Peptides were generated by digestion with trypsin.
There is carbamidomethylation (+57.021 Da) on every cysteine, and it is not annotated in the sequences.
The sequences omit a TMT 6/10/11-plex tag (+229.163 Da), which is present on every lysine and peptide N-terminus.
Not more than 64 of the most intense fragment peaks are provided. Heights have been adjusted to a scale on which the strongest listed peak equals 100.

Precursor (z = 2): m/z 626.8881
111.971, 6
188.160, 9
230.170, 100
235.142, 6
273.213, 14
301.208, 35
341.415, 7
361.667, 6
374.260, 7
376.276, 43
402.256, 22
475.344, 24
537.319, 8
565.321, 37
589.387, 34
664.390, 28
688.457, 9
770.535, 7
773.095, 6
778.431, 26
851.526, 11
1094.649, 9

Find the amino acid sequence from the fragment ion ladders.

For the precursor at m/z 626.8881 in charge state 2+, the neutral mass is 1251.762 Da.

In the y series, reading runs from the C-terminus and begins at water plus a proton (19.018):
y1 376.276: +357.258 = K(+229.16)
y2 475.344: +99.068 = V
y3 589.387: +114.043 = N
y4 688.457: +99.070 = V
y5 851.526: +163.069 = Y
Step from the last y ion to MH+: 401.24 = maybe A + T, after taking off the terminal +229.16; order not shown

We read the b series from the N-terminus, starting from a proton (1.007):
b1 301.208: +300.201 = A with the terminal +229.16
b2 402.256: +101.048 = T
b3 565.321: +163.065 = Y
b4 664.390: +99.069 = V
b5 778.431: +114.041 = N
The whole peptide (MH+ - H2O) lies 456.33 above the last b ion, matching maybe K(+229.16) + V; order not shown

matched_peptide = ATYVNVK; calculated_mass = 1251.759 Da.

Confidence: almost certain, 99%
Matched peaks:
  230.170 whole tag
  273.213 a(1)
  301.208 b(1)
  374.260 a(2)
  376.276 y(1)
  402.256 b(2)
  475.344 y(2)
  537.319 a(3)
  565.321 b(3)
  589.387 y(3)
  664.390 b(4)
  688.457 y(4)
  778.431 b(5)
  851.526 y(5)